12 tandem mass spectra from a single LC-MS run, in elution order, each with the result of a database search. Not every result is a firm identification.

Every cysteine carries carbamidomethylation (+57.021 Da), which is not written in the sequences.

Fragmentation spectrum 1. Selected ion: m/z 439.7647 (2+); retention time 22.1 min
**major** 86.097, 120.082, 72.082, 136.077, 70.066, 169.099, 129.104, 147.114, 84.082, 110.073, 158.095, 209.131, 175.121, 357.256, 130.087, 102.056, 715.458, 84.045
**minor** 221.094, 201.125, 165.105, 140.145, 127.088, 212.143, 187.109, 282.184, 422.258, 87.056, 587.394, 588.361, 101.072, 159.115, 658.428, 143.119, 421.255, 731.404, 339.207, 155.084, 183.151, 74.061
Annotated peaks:
| m/z | ion |
|---|---|
| 175.121 | y1 |
| 587.394 | y5 |
| 658.428 | y6 |
| 715.458 | y7 |
| 221.094 | b2 |
| 158.095 | y1-NH3 |
| 201.125 | internal-TV |
| 72.082 | V immonium |
| 74.061 | T immonium |
| 86.097 | L/I immonium |
| 136.077 | Y immonium |
Putative peptide: YGATVIVR (0.65); something else (0.35)

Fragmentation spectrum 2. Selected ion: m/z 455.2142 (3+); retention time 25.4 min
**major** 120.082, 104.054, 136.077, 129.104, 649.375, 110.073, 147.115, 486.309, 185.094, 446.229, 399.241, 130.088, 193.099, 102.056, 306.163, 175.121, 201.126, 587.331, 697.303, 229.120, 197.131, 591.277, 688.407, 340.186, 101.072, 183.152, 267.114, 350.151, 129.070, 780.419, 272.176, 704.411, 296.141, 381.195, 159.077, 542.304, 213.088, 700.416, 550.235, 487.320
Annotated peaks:
| m/z | ion |
|---|---|
| 147.115 | y1 |
| 591.277 | y4 |
| 296.141 | y4²⁺ |
| 381.195 | y6²⁺ |
| 213.088 | b2 |
| 129.104 | y1-H2O |
| 130.088 | y1-NH3 |
| 185.094 | a2 |
| 102.056 | E immonium |
| 110.073 | H immonium |
| 120.082 | F immonium |
Putative peptide: DPNEFAVHCFK (0.70); something else (0.30)

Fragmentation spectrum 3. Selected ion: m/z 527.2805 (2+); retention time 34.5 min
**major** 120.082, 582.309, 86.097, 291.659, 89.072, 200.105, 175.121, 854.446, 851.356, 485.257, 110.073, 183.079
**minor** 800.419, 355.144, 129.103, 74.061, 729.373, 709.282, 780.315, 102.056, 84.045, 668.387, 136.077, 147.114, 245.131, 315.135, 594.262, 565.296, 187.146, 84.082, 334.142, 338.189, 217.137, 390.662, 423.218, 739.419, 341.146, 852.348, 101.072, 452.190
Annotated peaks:
| m/z | ion |
|---|---|
| 147.114 | y1 |
| 668.387 | y5 |
| 739.419 | y6 |
| 854.446 | y7 |
| 200.105 | b2 |
| 315.135 | b3 |
| 129.103 | y1-H2O |
| 183.079 | b2-NH3 |
| 334.142 | internal-DAF |
| 84.045 | Q-NH3 immonium |
| 84.082 | K-NH3 immonium |
| 101.072 | Q immonium |
| 120.082 | F immonium |
Putative peptide: AQDAFFQVK (0.70); something else (0.30)

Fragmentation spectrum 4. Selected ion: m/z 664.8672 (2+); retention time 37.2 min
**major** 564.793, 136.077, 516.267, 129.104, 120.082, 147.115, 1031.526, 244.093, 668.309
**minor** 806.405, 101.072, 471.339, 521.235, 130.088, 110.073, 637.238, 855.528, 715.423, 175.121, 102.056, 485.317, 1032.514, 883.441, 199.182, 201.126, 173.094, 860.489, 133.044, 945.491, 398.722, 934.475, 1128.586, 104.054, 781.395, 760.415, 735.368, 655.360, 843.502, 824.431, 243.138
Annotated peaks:
| m/z | ion |
|---|---|
| 147.115 | y1 |
| 715.423 | y6 |
| 843.502 | y7 |
| 244.093 | b3 |
| 129.104 | y1-H2O |
| 130.088 | y1-NH3 |
| 101.072 | a2 |
| 102.056 | E immonium |
Putative peptide: GADLEQVEVLQK (0.75); something else (0.25)

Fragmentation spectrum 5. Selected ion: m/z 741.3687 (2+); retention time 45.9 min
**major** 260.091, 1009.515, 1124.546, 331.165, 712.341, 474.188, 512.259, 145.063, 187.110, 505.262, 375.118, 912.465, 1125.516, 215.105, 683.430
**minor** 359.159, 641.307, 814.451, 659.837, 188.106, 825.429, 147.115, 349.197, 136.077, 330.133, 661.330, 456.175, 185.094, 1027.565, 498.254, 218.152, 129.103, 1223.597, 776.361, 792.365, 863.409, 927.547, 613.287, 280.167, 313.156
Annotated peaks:
| m/z | ion |
|---|---|
| 147.115 | y1 |
| 659.837 | y11²⁺ |
| 129.103 | y1-H2O |
| 136.077 | Y immonium |
Putative peptide: YPGQTLQTEMWK (0.45); something else (0.55)

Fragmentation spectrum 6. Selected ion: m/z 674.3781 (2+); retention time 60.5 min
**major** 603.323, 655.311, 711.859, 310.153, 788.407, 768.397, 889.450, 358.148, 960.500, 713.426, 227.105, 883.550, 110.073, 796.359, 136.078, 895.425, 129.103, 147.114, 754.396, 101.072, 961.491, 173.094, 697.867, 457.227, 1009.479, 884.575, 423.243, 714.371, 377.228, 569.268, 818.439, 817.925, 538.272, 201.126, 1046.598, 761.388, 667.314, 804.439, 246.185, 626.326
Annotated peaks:
| m/z | ion |
|---|---|
| 713.426 | y6 |
| 883.550 | y8 |
| 1046.598 | y9 |
| 173.094 | a2 |
| 136.078 | Y immonium |
Putative peptide: EATYGINIITPR (0.50); something else (0.50)

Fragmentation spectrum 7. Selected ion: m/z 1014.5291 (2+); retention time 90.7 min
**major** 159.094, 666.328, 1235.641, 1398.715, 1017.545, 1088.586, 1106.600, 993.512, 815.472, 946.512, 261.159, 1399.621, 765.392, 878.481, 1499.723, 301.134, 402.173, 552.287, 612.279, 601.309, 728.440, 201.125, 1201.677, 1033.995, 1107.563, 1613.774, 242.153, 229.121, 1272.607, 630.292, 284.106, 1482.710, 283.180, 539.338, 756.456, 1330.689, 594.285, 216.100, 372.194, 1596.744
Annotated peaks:
| m/z | ion |
|---|---|
| 261.159 | y2 |
| 1272.607 | b11 |
| 1482.710 | b13 |
| 159.094 | W immonium |
Putative peptide: DDLNLHSYSNLPIWVNK (0.30); something else (0.70)

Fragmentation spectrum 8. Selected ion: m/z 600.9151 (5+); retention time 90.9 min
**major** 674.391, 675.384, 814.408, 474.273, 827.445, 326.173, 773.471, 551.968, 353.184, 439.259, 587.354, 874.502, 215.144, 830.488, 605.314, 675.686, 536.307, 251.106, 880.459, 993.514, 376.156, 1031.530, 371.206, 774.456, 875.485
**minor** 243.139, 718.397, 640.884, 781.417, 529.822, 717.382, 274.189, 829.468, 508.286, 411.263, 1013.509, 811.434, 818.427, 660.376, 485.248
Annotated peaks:
| m/z | ion |
|---|---|
| 371.206 | y3 |
| 880.459 | y7 |
| 993.514 | y8 |
| 827.445 | y14²⁺ |
| 551.968 | y14³⁺ |
| 326.173 | b3 |
| 439.259 | b4 |
| 536.307 | b5 |
| 814.408 | b7 |
| 818.427 | y14-H2O²⁺ |
| 411.263 | a4 |
| 376.156 | internal-PYD |
Putative peptide: LPDLPYDYGALEPHINAQIMQLHHSK (0.90)
Error: +14.2 ppm
Species: Homo sapiens
Peptide ends: one end was not made by the enzyme

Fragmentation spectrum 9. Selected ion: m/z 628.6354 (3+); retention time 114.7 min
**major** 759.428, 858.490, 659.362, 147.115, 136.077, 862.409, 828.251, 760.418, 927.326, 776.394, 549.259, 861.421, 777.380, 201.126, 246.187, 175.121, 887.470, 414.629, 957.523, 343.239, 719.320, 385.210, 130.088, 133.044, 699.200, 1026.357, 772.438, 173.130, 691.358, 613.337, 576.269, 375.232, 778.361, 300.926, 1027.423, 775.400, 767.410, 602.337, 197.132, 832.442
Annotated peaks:
| m/z | ion |
|---|---|
| 147.115 | y1 |
| 759.428 | y7 |
| 858.490 | y8 |
| 699.200 | b6 |
| 828.251 | b7 |
| 927.326 | b8 |
| 1026.357 | b9 |
| 130.088 | y1-NH3 |
| 385.210 | internal-VGDL |
Putative peptide: MSINAEEVVVGDLVEVK with an iron(III) ion in place of three protons (+52.911 Da) (unlocalised) (0.40); something else (0.60)

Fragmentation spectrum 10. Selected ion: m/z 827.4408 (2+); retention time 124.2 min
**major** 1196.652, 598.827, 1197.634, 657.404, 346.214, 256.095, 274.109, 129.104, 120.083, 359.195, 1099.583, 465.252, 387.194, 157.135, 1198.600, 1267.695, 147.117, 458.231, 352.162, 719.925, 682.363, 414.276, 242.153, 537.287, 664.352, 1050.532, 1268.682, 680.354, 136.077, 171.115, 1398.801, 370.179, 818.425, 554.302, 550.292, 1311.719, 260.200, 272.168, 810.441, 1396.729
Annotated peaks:
| m/z | ion |
|---|---|
| 147.117 | y1 |
| 1099.583 | y10 |
| 550.292 | y10²⁺ |
| 1196.652 | y11 |
| 598.827 | y11²⁺ |
| 1267.695 | y12 |
| 274.109 | b3 |
| 387.194 | b4 |
| 458.231 | b5 |
| 129.104 | y1-H2O |
| 682.363 | y13-NH3²⁺ |
| 256.095 | b3-H2O |
| 359.195 | a4 |
| 818.425 | p-H2O²⁺ |
| 242.153 | internal-GLA |
| 680.354 | internal-PPALWD |
Putative peptide: DTGLAPPALWDLAADK (0.90)
Error: +15.7 ppm
Species: Homo sapiens
Peptide ends: one end was not made by the enzyme

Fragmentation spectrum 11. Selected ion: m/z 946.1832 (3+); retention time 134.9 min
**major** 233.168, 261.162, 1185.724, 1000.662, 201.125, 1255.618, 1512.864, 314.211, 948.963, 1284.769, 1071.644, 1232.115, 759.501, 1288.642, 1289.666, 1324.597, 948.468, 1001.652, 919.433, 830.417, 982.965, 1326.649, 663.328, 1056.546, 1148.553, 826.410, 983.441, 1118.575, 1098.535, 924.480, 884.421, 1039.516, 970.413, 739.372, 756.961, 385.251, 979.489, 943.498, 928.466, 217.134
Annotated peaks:
| m/z | ion |
|---|---|
| 759.501 | y7 |
| 1185.724 | y12 |
| 1284.769 | y13 |
| 1512.864 | y15 |
| 1232.115 | y23²⁺ |
| 261.162 | b2 |
| 1324.597 | b11 |
| 982.965 | b18²⁺ |
| 1039.516 | b19²⁺ |
| 233.168 | a2 |
| 314.211 | internal-SLI |
Putative peptide: LFLN(deam)EDDKPHNPMVNAGAIVVTSLIK (0.40); LFLNEDDKPHN(deam)PMVNAGAIVVTSLIK (0.35); something else (0.25)
Positional isomers that this scan does not fully resolve.

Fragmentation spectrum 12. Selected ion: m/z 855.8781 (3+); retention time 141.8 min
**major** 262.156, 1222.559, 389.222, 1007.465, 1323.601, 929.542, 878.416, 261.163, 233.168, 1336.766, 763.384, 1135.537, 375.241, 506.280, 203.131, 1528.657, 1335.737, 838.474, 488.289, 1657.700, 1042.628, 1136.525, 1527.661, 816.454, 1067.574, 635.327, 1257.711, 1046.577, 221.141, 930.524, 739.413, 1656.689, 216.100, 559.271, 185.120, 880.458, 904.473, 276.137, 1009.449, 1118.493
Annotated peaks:
| m/z | ion |
|---|---|
| 262.156 | y2 |
| 261.163 | b2 |
| 1067.574 | b10 |
| 233.168 | a2 |
Putative peptide: FLGDLSHLLAIILLLLKIWKSR via the M+3 peak (0.25); something else (0.75)

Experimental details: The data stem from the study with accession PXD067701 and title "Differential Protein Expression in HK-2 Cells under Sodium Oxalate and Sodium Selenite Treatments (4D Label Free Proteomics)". Species of origin: Homo sapiens. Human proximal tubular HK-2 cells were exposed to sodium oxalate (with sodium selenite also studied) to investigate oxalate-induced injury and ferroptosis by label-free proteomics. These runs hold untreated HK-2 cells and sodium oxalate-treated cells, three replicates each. Experimental condition: strain: HK-2; material: cells. The protease used was trypsin. Acquisition: HCD on Q Exactive.